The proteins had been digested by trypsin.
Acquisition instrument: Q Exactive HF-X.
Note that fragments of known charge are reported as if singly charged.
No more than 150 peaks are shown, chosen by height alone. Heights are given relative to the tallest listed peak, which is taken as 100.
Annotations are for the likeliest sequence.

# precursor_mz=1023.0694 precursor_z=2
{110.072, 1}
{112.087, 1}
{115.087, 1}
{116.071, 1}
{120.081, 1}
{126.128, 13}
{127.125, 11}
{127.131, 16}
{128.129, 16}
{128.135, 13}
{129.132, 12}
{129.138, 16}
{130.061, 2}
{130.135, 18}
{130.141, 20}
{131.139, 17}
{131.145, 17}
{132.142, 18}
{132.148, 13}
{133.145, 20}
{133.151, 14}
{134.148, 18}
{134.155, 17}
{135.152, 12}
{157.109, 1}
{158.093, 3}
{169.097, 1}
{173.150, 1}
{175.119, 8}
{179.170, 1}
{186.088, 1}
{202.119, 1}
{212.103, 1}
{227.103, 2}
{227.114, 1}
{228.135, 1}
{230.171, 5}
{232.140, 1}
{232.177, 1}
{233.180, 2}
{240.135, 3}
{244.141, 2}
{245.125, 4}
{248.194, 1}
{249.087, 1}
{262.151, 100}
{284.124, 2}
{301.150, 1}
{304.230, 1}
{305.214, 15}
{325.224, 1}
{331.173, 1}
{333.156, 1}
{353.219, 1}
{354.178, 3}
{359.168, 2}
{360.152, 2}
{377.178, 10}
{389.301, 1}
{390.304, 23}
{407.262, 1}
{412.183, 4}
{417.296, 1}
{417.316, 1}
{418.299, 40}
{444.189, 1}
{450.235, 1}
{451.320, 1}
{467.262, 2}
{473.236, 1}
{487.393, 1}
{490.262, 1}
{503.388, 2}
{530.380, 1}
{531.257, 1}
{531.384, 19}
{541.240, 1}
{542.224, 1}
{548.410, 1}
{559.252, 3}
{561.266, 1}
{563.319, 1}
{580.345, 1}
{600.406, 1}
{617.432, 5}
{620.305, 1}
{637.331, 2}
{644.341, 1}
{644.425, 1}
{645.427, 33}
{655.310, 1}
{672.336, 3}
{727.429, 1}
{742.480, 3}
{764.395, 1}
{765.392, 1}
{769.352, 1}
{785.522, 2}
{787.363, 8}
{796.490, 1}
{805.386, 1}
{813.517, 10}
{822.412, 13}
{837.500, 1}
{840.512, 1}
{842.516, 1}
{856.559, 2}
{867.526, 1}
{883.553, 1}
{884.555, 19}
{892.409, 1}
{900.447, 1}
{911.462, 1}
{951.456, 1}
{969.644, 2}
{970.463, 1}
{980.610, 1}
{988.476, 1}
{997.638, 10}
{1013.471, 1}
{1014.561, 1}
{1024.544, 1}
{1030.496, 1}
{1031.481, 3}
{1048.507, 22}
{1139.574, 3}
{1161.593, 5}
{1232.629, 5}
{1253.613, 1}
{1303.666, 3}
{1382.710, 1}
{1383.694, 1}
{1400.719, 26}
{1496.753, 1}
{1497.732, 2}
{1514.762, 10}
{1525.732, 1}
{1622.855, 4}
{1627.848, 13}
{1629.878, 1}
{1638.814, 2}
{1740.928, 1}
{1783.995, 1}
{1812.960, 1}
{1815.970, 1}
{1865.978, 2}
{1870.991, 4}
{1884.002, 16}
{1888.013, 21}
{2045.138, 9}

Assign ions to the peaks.
mz,ion
112.087,imm(R-NH3)
120.081,imm(F)
126.128,reporter
127.125,reporter
127.131,reporter
128.129,reporter
128.135,reporter
129.132,reporter
129.138,reporter
130.135,reporter
130.141,reporter
131.139,reporter
131.145,reporter
132.142,reporter
132.148,reporter
133.145,reporter
133.151,reporter
134.148,reporter
134.155,reporter
135.152,reporter
157.109,y1-H2O
158.093,y1-NH3
169.097,internal PA
175.119,y1
186.088,internal GQ
212.103,internal NP
227.103,internal PE
228.135,internal LN
240.135,internal PAA
244.141,y2-H2O
245.125,y2-NH3
262.151,y2
284.124,internal PEG
305.214,intact tag
333.156,internal GQF
353.219,internal PAAI
354.178,internal NPAA
359.168,y3-H2O
360.152,y3-NH3
377.178,y3
390.304,a1
412.183,internal PEGQ
418.299,b1
473.236,y4-NH3
490.262,y4
503.388,a2
531.384,b2
559.252,internal PEGQF
617.432,a3
620.305,y5-NH3
637.331,y5
645.427,b3
672.336,internal PEGQFI
742.480,b4
765.392,y6
785.522,a5
796.490,b5-NH3
805.386,y7-NH3
813.517,b5
822.412,y7
856.559,a6
867.526,b6-NH3
884.555,b6
951.456,y8
969.644,a7
980.610,b7-NH3
997.638,b7
1014.561,p-NH3 2+
1030.496,y9-H2O
1031.481,y9-NH3
1048.507,y9
1161.593,y10
1232.629,y11
1303.666,y12
1382.710,y13-H2O
1383.694,y13-NH3
1400.719,y13
1496.753,y14-H2O
1497.732,y14-NH3
1514.762,y14
1627.848,y15
1783.995,b14
2045.138,p

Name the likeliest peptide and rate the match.
[TMTpro]-ILNPAAIPEGQFIDSR [firm]

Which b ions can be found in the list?
b1, b2, b3, b4, b5, b6, b7 and b14.

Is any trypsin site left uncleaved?
No missed cleavages.